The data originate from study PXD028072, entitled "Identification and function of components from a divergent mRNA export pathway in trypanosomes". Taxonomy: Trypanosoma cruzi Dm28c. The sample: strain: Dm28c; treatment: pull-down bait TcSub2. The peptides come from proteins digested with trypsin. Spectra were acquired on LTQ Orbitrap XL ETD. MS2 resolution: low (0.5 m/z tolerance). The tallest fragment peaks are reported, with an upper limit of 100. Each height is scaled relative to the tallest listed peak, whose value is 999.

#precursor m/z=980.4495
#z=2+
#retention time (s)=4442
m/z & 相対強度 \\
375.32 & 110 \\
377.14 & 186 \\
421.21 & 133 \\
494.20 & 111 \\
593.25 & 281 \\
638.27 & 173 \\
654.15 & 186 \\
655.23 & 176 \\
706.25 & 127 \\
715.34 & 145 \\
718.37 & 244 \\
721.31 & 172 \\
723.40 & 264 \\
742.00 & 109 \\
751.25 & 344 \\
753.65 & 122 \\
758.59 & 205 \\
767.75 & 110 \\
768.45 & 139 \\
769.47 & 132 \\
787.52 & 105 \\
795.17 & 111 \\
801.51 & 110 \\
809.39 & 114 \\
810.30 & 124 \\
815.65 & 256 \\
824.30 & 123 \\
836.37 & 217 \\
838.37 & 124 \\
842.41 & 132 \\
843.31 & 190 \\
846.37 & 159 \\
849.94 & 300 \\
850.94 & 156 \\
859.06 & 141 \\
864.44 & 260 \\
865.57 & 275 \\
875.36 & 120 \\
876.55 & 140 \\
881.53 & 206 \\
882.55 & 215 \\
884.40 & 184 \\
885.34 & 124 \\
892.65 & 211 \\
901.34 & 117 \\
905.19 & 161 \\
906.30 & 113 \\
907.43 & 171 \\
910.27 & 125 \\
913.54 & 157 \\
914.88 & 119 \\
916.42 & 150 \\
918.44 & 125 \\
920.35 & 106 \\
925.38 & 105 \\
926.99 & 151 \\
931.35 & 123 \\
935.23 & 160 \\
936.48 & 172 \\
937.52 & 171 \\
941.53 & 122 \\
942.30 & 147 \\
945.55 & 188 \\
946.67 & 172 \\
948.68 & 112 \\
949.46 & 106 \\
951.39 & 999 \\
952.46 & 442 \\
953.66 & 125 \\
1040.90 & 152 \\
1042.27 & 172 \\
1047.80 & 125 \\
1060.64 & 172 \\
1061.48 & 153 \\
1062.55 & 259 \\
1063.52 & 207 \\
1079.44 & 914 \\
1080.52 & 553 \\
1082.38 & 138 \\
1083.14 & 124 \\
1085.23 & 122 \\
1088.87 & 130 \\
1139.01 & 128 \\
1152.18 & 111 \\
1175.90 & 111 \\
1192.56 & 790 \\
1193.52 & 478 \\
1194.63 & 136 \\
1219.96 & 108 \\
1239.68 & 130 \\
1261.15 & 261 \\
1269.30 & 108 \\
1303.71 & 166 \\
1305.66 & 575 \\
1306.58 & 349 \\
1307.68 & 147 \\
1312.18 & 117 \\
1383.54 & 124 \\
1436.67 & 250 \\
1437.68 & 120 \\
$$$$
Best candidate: NDFFMLLQDDQGDVFR
Confidence: secure
Molecular formula: C87H126N22O28S; Theoretical neutral mass: 1958.8833 Da; Precursor error: +0.6 ppm; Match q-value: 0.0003; Protein: Uncharacterized protein (TCDM_08797, V5BBG5); Protein's organism: Trypanosoma cruzi; Precursor neutral mass: 1958.884 Da
Identified fragments: b3 377.14, y3 421.21, y5 593.25, b5-NH3 638.27, b5 655.23, y6 721.31, b6-NH3 751.25, b6 768.45, y7 836.37, b7-NH3 864.44, b7 881.53, y8 951.39, y8 iso1 952.46, y9 1079.44, y9 iso1 1080.52, y10 1192.56, y10 iso1 1193.52, y11 1305.66, y11 iso1 1306.58, y12 1436.67, y12 iso1 1437.68